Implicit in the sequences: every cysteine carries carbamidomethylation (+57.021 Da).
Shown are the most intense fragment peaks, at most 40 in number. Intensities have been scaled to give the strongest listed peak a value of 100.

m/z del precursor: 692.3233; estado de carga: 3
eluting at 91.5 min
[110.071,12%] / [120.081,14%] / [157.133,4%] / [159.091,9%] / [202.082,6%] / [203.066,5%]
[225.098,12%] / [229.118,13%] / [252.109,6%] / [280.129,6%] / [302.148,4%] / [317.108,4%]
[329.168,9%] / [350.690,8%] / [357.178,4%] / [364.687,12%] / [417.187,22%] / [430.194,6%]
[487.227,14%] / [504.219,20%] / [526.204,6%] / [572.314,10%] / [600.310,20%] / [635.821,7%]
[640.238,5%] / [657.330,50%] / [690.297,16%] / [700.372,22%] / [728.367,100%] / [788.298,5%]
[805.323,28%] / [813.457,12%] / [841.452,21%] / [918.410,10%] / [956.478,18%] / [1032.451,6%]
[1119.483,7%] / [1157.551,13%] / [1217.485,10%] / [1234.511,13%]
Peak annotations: 280.129 = y2, 417.187 = y3, 504.219 = y4, 690.297 = y5, 805.323 = y6, 918.410 = y7, 1032.451 = y8, 1119.483 = y9, 1234.511 = y10, 487.227 = b5, 600.310 = b6, 657.330 = b7, 329.168 = b7 2+, 728.367 = b8, 364.687 = b8 2+, 841.452 = b9, 956.478 = b10, 1157.551 = b12, 635.821 = b13 2+, 788.298 = y6-NH3, 1217.485 = y10-NH3, 572.314 = a6, 700.372 = a8, 813.457 = a9, 202.082 = int(SN), 203.066 = int(DS), 225.098 = int(SH), 229.118 = int(ID), 252.109 = int(HN), 317.108 = int(DSN), 357.178 = int(GAID), 430.194 = int(IDSN), 526.204 = int(DWSH), 110.071 = imm(H), 120.081 = imm(F), 159.091 = imm(W)
Ranking:
#1 REGSGIGAIDSNLDWSHNF (secure)
Monoisotopic mass: 2073.9504 Da; Precursor mass error: -1.1 ppm; Intensity explained: 96%; Bond coverage: 13 of 18; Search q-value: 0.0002; Source protein: Citrate synthase, mitochondrial (CS, O75390); Position in protein: 222-240; Taxon: Homo sapiens; Neutral mass: 2073.948 Da

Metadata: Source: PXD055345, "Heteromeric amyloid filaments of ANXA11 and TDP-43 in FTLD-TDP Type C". The sample was taken from Homo sapiens. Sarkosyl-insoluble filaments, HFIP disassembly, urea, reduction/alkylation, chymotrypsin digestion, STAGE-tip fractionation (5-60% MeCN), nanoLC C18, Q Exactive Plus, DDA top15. Sample details: material: prefrontal cortex, sarkosyl-insoluble filament extract; clinical group: FTLD-TDP type C; extract: sarkosyl-insoluble, chymotrypsin digest; fraction: 4. The peptides result from digestion with chymotrypsin. MS instrument: Q Exactive Plus | fragmentation: HCD.